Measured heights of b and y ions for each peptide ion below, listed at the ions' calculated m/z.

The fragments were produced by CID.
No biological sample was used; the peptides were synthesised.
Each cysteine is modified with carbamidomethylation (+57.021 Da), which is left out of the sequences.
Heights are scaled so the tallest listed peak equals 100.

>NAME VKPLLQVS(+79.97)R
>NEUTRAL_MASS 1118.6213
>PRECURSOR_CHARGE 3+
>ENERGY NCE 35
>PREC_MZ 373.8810
175.119 <3> y1
221.096 <2> y3++
228.171 <9> b2
276.199 <12> b5++
285.126 <5> y4++
325.223 <1> b3
340.229 <11> b6++
341.668 <100> y5++
389.763 <3> b7++
398.210 <21> y6++
438.307 <2> b4
441.186 <6> y3
446.736 <13> y7++
510.784 <8> y8++
551.392 <7> b5
569.244 <2> y4

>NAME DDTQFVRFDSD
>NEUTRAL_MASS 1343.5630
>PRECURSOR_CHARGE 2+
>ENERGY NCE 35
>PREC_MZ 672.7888
221.077 <12> y2
231.061 <3> b2
332.109 <7> b3
336.104 <3> y3
443.209 <2> y7++
460.167 <7> b4
483.172 <18> y4
507.238 <3> y8++
557.762 <19> y9++
562.754 <7> b9++
606.270 <74> b10++
607.236 <31> b5
639.273 <100> y5
706.304 <47> b6
738.342 <36> y6
862.405 <48> b7
885.410 <42> y7
1009.474 <16> b8
1013.469 <8> y8
1114.516 <2> y9
1124.501 <35> b9
1211.533 <1> b10

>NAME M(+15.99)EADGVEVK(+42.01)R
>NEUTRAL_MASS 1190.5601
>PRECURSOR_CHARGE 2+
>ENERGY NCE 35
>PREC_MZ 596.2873
175.119 <5> y1
277.085 <27> b2
345.224 <29> y2
348.122 <22> b3
422.730 <2> y7++
444.293 <26> y3
458.248 <8> y8++
463.149 <32> b4
509.232 <5> b9++
520.171 <14> b5
522.770 <8> y9++
573.336 <100> y4
619.239 <25> b6
672.404 <14> y5
729.425 <51> y6
748.282 <11> b7
844.452 <66> y7
847.350 <13> b8
915.489 <61> y8
1017.456 <14> b9
1044.532 <3> y9

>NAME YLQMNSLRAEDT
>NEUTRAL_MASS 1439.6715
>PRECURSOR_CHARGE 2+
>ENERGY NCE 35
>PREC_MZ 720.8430
235.092 <6> y2
277.155 <9> b2
364.135 <2> y3
405.213 <18> b3
435.172 <6> y4
503.761 <5> b8++
518.740 <2> y9++
536.254 <5> b4
539.279 <12> b9++
582.769 <22> y10++
591.273 <28> y5
603.800 <46> b10++
639.311 <4> y11++
650.297 <7> b5
661.314 <100> b11++
704.357 <11> y6
737.329 <3> b6
791.389 <16> y7
850.413 <6> b7
905.432 <22> y8
1006.514 <31> b8
1036.473 <27> y9
1077.551 <12> b9
1164.531 <14> y10
1206.594 <25> b10
1321.620 <1> b11

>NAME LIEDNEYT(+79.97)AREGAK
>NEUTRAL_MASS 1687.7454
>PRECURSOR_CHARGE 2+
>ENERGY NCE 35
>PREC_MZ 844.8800
275.171 <10> y3
356.218 <7> b3
404.214 <12> y4
471.245 <25> b4
488.218 <6> y8++
552.740 <2> y9++
560.315 <100> y5
585.288 <8> b5
609.761 <26> y10++
631.352 <79> y6
643.277 <4> b10++
667.275 <28> y11++
714.330 <64> b6
731.796 <35> y12++
736.309 <5> b12++
771.827 <2> b13++
788.338 <41> y13++
812.366 <56> y7
877.394 <52> b7
975.430 <26> y8
1058.408 <2> b8
1104.472 <7> y9
1129.445 <4> b9
1218.515 <33> y10
1285.546 <16> b10
1333.542 <5> y11
1414.589 <11> b11
1462.585 <12> y12
1471.610 <4> b12
1542.647 <13> b13

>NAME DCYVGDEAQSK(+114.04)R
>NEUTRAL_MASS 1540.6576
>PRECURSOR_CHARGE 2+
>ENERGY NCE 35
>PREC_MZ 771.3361
276.065 <13> b2
417.257 <6> y2
439.128 <34> b3
502.741 <3> y8++
504.289 <25> y3
538.197 <14> b4
552.276 <4> y9++
595.218 <3> b5
632.347 <19> y4
633.807 <28> y10++
703.385 <22> y5
710.245 <6> b6
713.823 <45> y11++
832.427 <21> y6
839.288 <5> b7
910.325 <7> b8
947.454 <14> y7
1004.476 <100> y8
1038.383 <5> b9
1103.544 <31> y9
1125.415 <2> b10
1266.607 <7> y10
1367.553 <4> b11

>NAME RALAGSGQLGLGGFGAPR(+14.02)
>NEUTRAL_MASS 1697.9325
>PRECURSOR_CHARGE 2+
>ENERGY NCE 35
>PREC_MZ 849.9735
286.187 <13> y2
341.230 <7> b3
357.224 <5> y3
412.267 <11> b4
414.246 <10> y4
423.235 <2> y9++
427.746 <3> b9++
456.257 <7> b10++
469.288 <17> b5
479.777 <10> y10++
512.799 <6> b11++
541.309 <3> b12++
556.320 <8> b6
561.314 <12> y5
569.820 <3> b13++
572.317 <4> y12++
613.342 <13> b7
615.833 <2> y13++
618.336 <11> y6
643.354 <6> b14++
644.344 <8> y14++
671.865 <9> b15++
675.357 <27> y7
679.862 <8> y15++
707.383 <5> b16++
736.404 <3> y16++
741.400 <23> b8
755.910 <11> b17++
771.923 <36> y17++
788.441 <11> y8
845.463 <2> y9
854.484 <7> b9
911.506 <15> b10
958.547 <23> y10
1024.590 <25> b11
1081.611 <12> b12
1086.605 <5> y11
1138.633 <15> b13
1143.627 <17> y12
1230.659 <12> y13
1285.701 <11> b14
1287.680 <13> y14
1342.723 <12> b15
1358.718 <8> y15
1413.760 <100> b16
1471.802 <15> y16
1510.812 <15> b17
1542.839 <80> y17

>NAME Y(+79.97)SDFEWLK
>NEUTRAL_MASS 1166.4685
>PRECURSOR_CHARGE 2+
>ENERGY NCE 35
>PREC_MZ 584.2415
260.197 <10> y2
331.069 <17> b2
419.211 <1> y6++
446.096 <21> b3
462.727 <2> y7++
575.319 <100> y4
593.164 <2> b4
722.207 <23> b5
837.414 <31> y6
908.286 <13> b6
924.446 <4> y7
1021.370 <26> b7